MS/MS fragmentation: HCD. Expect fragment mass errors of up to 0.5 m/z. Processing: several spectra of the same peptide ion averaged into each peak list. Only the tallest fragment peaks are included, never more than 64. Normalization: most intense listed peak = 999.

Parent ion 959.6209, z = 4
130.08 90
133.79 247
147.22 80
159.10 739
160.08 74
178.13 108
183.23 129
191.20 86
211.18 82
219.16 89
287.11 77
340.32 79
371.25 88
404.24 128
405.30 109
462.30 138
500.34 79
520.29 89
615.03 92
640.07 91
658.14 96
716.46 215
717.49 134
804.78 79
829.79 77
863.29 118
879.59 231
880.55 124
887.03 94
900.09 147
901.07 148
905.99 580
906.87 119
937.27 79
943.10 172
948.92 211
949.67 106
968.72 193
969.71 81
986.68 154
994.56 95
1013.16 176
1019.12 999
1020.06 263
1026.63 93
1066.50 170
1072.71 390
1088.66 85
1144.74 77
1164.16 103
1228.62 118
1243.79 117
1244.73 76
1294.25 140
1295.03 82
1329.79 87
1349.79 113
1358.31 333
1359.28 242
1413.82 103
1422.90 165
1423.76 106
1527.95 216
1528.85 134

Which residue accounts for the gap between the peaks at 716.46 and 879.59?
The step is 163.13; tyrosine (Y) has residue mass 163.06 and matches it.

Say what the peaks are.
y1-NH3+ 130.08; y1+ 147.22; imm. W 159.10; a2+ 191.20; b2+ 219.16; b4+ 462.30; y4+ 520.29; y10++ 615.03; y6+ 716.46; y19+++ 829.79; y20+++ 863.29; y7+ 879.59; y7+ iso1 880.55; y21+++ 887.03; y14++ or y22-H2O+++ 900.09; y22+++ 905.99; y23+++ 948.92; y15++ 968.72; y24+++ or b24+++ 986.68; y8+ 994.56; y25+++ 1019.12; y10+ 1228.62; y19++ 1243.79; y20++ 1294.25; y21++ 1329.79; y22++ 1358.31; y23-H2O++ 1413.82; y23++ 1422.90; y25++ 1527.95

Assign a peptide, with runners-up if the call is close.
1. FAWGC(+57.02)C(+57.02)PLEGATC(+57.02)C(+57.02)DDHYSC(+57.02)C(+57.02)PHDYPVC(+57.02)NVK (99%)

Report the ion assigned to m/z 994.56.
m/z 994.56 is y8+: the last 8 residues (DYPVCNVK), charge 1+.

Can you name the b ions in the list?
b2 and b4.